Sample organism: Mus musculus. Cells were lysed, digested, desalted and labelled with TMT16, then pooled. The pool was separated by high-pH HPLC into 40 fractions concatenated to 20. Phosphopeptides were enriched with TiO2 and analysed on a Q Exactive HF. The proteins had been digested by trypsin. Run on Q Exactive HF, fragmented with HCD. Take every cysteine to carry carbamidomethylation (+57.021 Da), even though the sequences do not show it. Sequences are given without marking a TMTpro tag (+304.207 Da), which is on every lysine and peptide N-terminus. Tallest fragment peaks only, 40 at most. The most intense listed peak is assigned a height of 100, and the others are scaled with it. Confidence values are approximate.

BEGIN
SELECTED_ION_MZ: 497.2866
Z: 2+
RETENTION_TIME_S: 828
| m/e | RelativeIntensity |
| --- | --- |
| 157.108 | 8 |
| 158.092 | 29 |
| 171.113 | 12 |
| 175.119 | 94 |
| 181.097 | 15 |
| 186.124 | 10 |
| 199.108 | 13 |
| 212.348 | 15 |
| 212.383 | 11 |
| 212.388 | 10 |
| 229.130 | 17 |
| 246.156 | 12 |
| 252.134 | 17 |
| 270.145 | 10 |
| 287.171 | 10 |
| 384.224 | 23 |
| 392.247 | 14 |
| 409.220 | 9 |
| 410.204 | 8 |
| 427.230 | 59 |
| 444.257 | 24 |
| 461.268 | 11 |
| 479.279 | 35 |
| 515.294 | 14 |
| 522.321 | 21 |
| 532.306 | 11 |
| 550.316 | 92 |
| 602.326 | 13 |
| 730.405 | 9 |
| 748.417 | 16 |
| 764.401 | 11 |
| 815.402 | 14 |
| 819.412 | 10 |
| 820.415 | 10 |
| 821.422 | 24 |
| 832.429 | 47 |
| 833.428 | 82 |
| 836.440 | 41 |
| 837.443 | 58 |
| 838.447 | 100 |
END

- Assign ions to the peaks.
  {"y1 +R": 175.119, "y2 +A": 246.156, "y4 +PT": 444.257, "y5 +A": 515.294, "y6 +S": 602.326, "b1 +S": 392.247, "b2 +S": 479.279, "b3 +A": 550.316, "b5 +PT": 748.417, "y1-H2O": 157.108, "y1-NH3": 158.092, "y2-NH3": 229.130, "y4-NH3": 427.230, "b2-H2O": 461.268, "b3-H2O": 532.306, "b5-H2O": 730.405, "a3": 522.321, "internal PT-CO": 171.113, "internal PT-H2O": 181.097, "internal PT": 199.108, "internal APT-H2O": 252.134, "internal APT": 270.145}

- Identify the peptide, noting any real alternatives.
  1. SSAPTAR | secure

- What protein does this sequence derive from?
  Pre-mRNA-processing factor 6 (Prpf6, Q91YR7), residues 670 to 676.

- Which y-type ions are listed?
  y1, y2, y4, y5 and y6.

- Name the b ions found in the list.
  b1, b2, b3 and b5.